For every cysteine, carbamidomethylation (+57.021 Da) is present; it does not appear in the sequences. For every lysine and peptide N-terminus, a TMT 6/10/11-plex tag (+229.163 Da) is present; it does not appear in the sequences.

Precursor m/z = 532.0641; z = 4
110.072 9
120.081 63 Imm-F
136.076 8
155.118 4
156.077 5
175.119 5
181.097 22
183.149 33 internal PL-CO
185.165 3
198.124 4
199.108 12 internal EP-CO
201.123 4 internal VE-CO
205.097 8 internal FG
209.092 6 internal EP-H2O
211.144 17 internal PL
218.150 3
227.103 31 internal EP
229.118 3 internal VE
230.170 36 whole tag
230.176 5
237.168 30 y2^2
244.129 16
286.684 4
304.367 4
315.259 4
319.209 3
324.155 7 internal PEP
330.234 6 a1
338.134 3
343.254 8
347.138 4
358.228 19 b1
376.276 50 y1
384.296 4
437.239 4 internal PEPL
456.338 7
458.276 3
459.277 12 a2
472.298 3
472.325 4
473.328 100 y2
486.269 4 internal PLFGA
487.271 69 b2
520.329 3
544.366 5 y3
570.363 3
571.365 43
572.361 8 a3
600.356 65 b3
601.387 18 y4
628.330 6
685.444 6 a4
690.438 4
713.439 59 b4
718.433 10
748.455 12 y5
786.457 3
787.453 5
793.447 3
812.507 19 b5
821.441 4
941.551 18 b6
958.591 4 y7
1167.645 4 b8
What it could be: {"QEILVEPEPLFGAPK": "almost certain, 99%"}
Modified residues: only the fixed ones
Monoisotopic mass: 2124.2236 Da
Share of listed intensity explained: 77%
Bonds covered: 12 of 14
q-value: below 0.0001
Protein: UBX domain-containing protein 7 (UBXN7, O94888)
Location: 85-99
Taxon: Homo sapiens
Residues whose order the peaks leave open: P7-E8, P9-L10

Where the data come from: The sample was sourced from Homo sapiens. Sample conditions: run type: fraction series; material: cells; fraction: 4. Digestion protease: trypsin. The instrument was Q Exactive HF, and the fragmentation method was HCD.